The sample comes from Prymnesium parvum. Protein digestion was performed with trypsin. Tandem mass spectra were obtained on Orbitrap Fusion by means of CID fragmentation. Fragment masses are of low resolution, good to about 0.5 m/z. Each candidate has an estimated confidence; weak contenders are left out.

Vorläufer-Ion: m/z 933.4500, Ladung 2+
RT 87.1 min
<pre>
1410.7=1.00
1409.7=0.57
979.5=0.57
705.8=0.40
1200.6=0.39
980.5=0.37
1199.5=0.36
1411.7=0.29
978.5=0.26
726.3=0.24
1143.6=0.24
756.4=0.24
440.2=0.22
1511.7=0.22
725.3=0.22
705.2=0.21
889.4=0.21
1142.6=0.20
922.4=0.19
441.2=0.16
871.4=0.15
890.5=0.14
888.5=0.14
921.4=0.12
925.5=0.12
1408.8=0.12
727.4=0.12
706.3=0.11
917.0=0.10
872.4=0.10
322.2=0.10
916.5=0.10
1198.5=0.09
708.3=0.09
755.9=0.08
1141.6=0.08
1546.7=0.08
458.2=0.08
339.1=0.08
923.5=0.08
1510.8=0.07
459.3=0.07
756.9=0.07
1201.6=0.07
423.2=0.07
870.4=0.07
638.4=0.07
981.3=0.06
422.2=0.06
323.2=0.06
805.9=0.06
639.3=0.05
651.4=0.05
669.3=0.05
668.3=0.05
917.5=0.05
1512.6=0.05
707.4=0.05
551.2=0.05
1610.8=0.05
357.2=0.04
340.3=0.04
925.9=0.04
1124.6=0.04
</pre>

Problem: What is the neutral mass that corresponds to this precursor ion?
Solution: Computed: 1864.885 Da. Method: (m/z − 1.00728) × 2.

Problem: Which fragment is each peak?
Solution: 322.2 y2, 551.2 y4, 638.4 y5, 921.4 y8, 978.5 y9, 1198.5 y11, 1408.8 y13, 755.9 y14²⁺, 357.2 b3, 458.2 b4, 668.3 b6, 888.5 b8, 339.1 b3-H2O, 440.2 b4-H2O, 651.4 b6-NH3, 870.4 b8-H2O, 871.4 b8-NH3, 1200.6 a12, 708.3 y6-NH3 or b7-NH3, 725.3 y6 or b7, 1141.6 b11 or y10, 872.4 b8-NH3 iso1

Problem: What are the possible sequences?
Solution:
1) EQVTPLGYGPVSSNDFR: very high

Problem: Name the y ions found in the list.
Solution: y2, y4, y5, y8, y9, y11, y13 and y14.

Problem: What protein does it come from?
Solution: Uncharacterized protein (AB1Y20_017480, A0AB34JMS8), residues 23 to 39.

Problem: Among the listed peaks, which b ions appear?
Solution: b3, b4, b6 and b8.